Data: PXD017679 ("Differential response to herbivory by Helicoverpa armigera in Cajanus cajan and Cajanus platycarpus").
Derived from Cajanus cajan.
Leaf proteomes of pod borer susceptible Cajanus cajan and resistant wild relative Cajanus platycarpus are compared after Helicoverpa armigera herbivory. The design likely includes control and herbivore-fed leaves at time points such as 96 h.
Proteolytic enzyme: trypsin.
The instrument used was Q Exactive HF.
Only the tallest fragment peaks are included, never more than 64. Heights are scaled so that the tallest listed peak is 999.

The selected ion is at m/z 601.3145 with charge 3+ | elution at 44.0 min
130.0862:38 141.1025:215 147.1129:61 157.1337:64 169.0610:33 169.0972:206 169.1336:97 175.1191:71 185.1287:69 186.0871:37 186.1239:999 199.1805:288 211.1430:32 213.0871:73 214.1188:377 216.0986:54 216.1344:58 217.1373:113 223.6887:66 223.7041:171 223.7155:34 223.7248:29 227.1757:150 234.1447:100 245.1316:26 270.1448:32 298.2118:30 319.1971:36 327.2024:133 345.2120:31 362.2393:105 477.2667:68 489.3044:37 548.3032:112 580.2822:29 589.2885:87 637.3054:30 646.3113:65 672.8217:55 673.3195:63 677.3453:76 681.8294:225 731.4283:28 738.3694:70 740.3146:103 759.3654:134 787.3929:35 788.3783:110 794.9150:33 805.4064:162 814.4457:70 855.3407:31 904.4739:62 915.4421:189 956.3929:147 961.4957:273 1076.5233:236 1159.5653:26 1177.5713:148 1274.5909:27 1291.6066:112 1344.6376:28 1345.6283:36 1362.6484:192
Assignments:
147.1129,y1
234.1447,y2
362.2393,y3
477.2667,y4
548.3032,y5
677.3453,y6
805.4064,y7
904.4739,y8
961.4957,y9
1076.5233,y10
1177.5713,y11
589.2885,y11(2+)
1291.6066,y12
646.3113,y12(2+)
1362.6484,y13
681.8294,y13(2+)
738.3694,y14(2+)
794.9150,y15(2+)
214.1188,b2
327.2024,b3
130.0862,y1-17
216.1344,y2-18
345.2120,y3-17
787.3929,y7-18
788.3783,y7-17
1159.5653,y11-18
580.2822,y11-18(2+)
1274.5909,y12-17
637.3054,y12-18(2+)
1344.6376,y13-18
1345.6283,y13-17
672.8217,y13-18(2+)
673.3195,y13-17(2+)
186.1239,a2
157.1337,internal IA-28
185.1287,internal IA
186.0871,internal AN
199.1805,internal II-28
216.0986,internal NT
227.1757,internal II
298.2118,internal IIA
Peptide call: NVIIANTDGVQEADKSK (0.99)
Mods: none
Elemental formula: C75H128N22O29
Monoisotopic mass: 1800.9218 Da
Explained intensity: 72%
Residues the ladder does not order: N1-V2